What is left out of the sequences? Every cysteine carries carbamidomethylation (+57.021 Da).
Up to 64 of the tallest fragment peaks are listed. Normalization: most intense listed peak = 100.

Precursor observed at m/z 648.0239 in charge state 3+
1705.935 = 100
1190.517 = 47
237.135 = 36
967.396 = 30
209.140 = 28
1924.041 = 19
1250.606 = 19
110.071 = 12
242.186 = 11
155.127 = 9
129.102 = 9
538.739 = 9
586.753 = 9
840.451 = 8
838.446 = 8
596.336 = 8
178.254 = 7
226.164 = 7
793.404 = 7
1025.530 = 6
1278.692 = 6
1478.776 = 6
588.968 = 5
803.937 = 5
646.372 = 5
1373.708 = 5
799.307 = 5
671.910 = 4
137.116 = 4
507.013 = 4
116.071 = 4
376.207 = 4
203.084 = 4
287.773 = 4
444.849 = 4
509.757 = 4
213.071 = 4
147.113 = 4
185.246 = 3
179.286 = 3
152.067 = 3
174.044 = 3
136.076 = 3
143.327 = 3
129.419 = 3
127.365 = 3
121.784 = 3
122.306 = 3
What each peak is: 155.13 y1 +K[Label:13C(6)15N(2)]; 226.16 y2 +A; 596.34 y10(2+); 1278.69 y11 +S; 803.94 y14(2+) +QSI; 1705.94 y15 +V; 237.14 b2 +HV; 376.21 b7(2+); 137.12 y1-H2O; 646.37 b6-H2O; 793.40 b14-H2O(2+); 209.14 a2; 110.07 imm(H)
Assignment: HVVQSISTQQEK[Label:13C(6)15N(2)]ETIAK[Label:13C(6)15N(2)]
Probability: 0.99
Other possibilities: -
Formula: C70[13C]12H140N20[15N]4O29
Bond coverage: 6 of 16
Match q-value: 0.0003
Protein match: ATP synthase peripheral stalk subunit b, mitochondrial (ATP5PB, P24539)
Species: Homo sapiens

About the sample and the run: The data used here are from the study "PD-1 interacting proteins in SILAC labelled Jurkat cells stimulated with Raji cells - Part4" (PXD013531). The sample was obtained from Homo sapiens. Sample details: strain: Jurkat T cells with heavy-labelled Raji B cells; material: PD-1-OST affinity-purified complexes from cell lysate; extract: Strep-Tactin affinity purification. Cleaved with trypsin. Data acquired on Orbitrap Fusion Lumos. Note that fragments of known charge are reported as if singly charged.